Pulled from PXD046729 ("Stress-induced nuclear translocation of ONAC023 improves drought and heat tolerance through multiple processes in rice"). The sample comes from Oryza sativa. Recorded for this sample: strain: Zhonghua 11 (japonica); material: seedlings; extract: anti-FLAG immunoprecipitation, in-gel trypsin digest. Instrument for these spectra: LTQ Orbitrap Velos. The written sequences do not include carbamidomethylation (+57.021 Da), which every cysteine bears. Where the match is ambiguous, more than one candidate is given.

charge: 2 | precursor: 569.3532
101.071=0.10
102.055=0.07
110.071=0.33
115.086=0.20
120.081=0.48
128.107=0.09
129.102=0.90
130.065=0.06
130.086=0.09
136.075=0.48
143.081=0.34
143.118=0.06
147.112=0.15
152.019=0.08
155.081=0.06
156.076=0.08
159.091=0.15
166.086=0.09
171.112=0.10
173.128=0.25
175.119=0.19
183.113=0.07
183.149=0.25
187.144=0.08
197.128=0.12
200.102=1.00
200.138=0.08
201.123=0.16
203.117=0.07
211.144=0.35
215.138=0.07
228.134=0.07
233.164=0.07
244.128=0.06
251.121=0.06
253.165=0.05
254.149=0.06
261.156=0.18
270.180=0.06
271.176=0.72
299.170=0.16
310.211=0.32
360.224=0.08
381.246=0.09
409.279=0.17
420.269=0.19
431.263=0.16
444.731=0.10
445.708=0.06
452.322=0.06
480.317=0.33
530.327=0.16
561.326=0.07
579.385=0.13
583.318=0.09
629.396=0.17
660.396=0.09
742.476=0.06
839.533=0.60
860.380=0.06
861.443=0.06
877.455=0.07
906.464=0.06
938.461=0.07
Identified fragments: no assignments
Top hit: no peptide assigned
Observed mass: 1136.692 Da